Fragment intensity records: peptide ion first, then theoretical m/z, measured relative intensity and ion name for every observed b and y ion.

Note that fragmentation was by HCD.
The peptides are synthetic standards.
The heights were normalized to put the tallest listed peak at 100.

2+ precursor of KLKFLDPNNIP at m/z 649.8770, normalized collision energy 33
116.071 <100> y1
229.155 <12> y2
242.186 <12> b2
370.281 <6> b3
421.760 <5> b7²⁺
457.241 <3> y4
478.782 <20> b8²⁺
517.350 <5> b4
535.803 <79> b9²⁺
592.345 <23> b10²⁺
630.434 <14> b5
745.461 <56> b6
842.513 <5> b7
956.556 <29> b8
1070.599 <47> b9
1170.652 <15> y10
1183.683 <14> b10

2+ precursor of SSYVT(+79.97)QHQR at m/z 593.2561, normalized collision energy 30
175.071 <28> b2
175.119 <43> y1
303.178 <69> y2
338.135 <94> b3
424.692 <9> y6²⁺
437.203 <21> b4
440.236 <100> y3
506.224 <55> y7²⁺
549.740 <24> y8²⁺
568.295 <85> y4
749.309 <45> y5
848.377 <30> y6
883.335 <7> b7
1011.441 <21> y7

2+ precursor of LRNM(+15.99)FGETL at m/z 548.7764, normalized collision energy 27
132.102 <21> y1
233.150 <68> y2
270.192 <5> b2
362.192 <2> y3
368.184 <4> b6²⁺
384.235 <2> b3
419.214 <4> y4
432.705 <15> b7²⁺
483.229 <41> b8²⁺
531.271 <17> b4
566.282 <3> y5
678.339 <27> b5
735.361 <20> b6
827.360 <2> y7
864.403 <100> b7
965.451 <36> b8
983.461 <3> y8

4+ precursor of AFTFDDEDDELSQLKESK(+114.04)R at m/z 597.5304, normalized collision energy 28
175.119 <5> y1
219.113 <24> b2
320.160 <14> b3
381.217 <8> y5²⁺
417.257 <4> y2
437.759 <8> y6²⁺
482.923 <4> y11³⁺
501.788 <6> y7²⁺
504.289 <11> y3
545.304 <100> y8²⁺
582.256 <5> b5
601.846 <99> y9²⁺
633.331 <11> y4
666.367 <62> y10²⁺
689.987 <6> y16³⁺
697.283 <8> b6
723.881 <77> y11²⁺
761.426 <15> y5
781.394 <67> y12²⁺
845.916 <13> y13²⁺
874.510 <8> y6
903.429 <19> y14²⁺
960.943 <54> y15²⁺

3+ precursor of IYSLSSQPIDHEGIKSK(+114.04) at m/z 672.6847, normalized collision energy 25
261.156 <1> y1
277.155 <13> b2
348.188 <3> y2
364.187 <5> b3
476.283 <2> y3
619.330 <11> y10²⁺
646.388 <2> y5
683.360 <1> y11²⁺
726.876 <12> y12²⁺
770.392 <37> y13²⁺
770.886 <7> b14²⁺
775.431 <1> y6
826.934 <17> y14²⁺
870.450 <100> y15²⁺
912.490 <2> y7
951.981 <19> y16²⁺
1027.517 <2> y8
1237.654 <5> y10

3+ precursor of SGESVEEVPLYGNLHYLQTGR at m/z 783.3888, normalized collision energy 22
145.061 <4> b2
274.103 <12> b3
361.135 <9> b4
460.204 <12> b5
574.331 <1> y5
579.804 <3> y10²⁺
589.246 <6> b6
661.336 <3> y11²⁺
717.878 <1> y12²⁺
718.289 <7> b7
737.394 <2> y6
766.404 <100> y13²⁺
815.939 <28> y14²⁺
817.357 <13> b8
874.453 <2> y7
880.460 <32> y15²⁺
944.981 <92> y16²⁺
994.515 <17> y17²⁺
1038.031 <17> y18²⁺
1158.601 <2> y10
1531.802 <2> y13

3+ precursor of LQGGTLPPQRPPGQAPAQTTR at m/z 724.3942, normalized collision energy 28
242.150 <7> b2
299.171 <1> b3
457.241 <1> b5
570.325 <2> b6
640.347 <1> y12²⁺
752.903 <8> y14²⁺
801.429 <100> y15²⁺
857.971 <11> y16²⁺
908.495 <4> y17²⁺
937.006 <6> y18²⁺
965.516 <48> y19²⁺
1123.585 <2> y11

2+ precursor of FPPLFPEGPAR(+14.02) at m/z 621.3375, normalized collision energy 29
189.135 <3> y1
245.128 <18> b2
320.674 <1> y6²⁺
342.181 <4> b3
394.208 <3> y7²⁺
414.246 <7> y4
455.265 <11> b4
499.277 <10> y9²⁺
547.803 <77> y10²⁺
602.334 <11> b5
640.341 <38> y6
787.410 <18> y7
900.494 <8> y8
997.547 <100> y9

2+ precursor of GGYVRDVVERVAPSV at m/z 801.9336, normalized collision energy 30
205.118 <8> y2
278.114 <23> b3
302.171 <100> y3
373.208 <27> y4
533.283 <19> b5
566.299 <50> b10²⁺
613.846 <8> y11²⁺
615.833 <19> b11²⁺
628.378 <31> y6
648.310 <35> b6
651.352 <62> b12²⁺
743.394 <27> b14²⁺
747.378 <8> b7
757.420 <19> y7
846.447 <12> b8
856.489 <19> y8
955.557 <46> y9
975.489 <31> b9
1070.584 <27> y10

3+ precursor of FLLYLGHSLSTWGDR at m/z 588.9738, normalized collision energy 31
175.119 <20> y1
261.160 <59> b2
347.167 <9> y3
374.244 <6> b3
529.754 <26> y9²⁺
533.247 <13> y4
558.265 <42> y10²⁺
614.807 <43> y11²⁺
634.294 <12> y5
696.339 <47> y12²⁺
721.326 <30> y6
752.881 <100> y13²⁺
809.423 <14> y14²⁺
834.410 <26> y7
921.442 <59> y8
1058.501 <11> y9
1115.523 <34> y10
1228.607 <14> y11

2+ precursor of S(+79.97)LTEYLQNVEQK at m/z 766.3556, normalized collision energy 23
147.113 <15> y1
275.171 <23> y2
281.090 <19> b2
382.137 <25> b3
404.214 <55> y3
503.282 <18> y4
511.180 <23> b4
511.269 <3> y8²⁺
575.791 <4> y9²⁺
617.325 <57> y5
626.314 <45> y10²⁺
674.243 <24> b5
745.384 <78> y6
787.327 <10> b6
858.468 <86> y7
915.386 <7> b7
1021.531 <100> y8
1029.429 <5> b8
1128.497 <19> b9
1150.574 <58> y9
1251.622 <22> y10
1257.540 <7> b10
1385.599 <4> b11

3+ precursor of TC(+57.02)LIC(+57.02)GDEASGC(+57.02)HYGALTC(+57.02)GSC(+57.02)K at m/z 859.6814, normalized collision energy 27
147.113 <3> y1
262.086 <61> b2
307.143 <4> y2
375.170 <62> b3
451.197 <3> y4
488.254 <15> b4
611.228 <4> y5
627.274 <2> y11²⁺
648.284 <2> b5
707.289 <2> y12²⁺
712.275 <6> y6
735.800 <4> y13²⁺
779.316 <5> y14²⁺
814.834 <8> y15²⁺
820.333 <2> b7
825.359 <7> y7
879.356 <10> y16²⁺
896.396 <4> y8
936.869 <7> y17²⁺
953.418 <11> y9
965.380 <45> y18²⁺
1045.395 <100> y19²⁺
1101.937 <66> y20²⁺
1116.481 <5> y10
1158.479 <42> y21²⁺
1253.540 <5> y11
1470.592 <3> y13
1557.624 <3> y14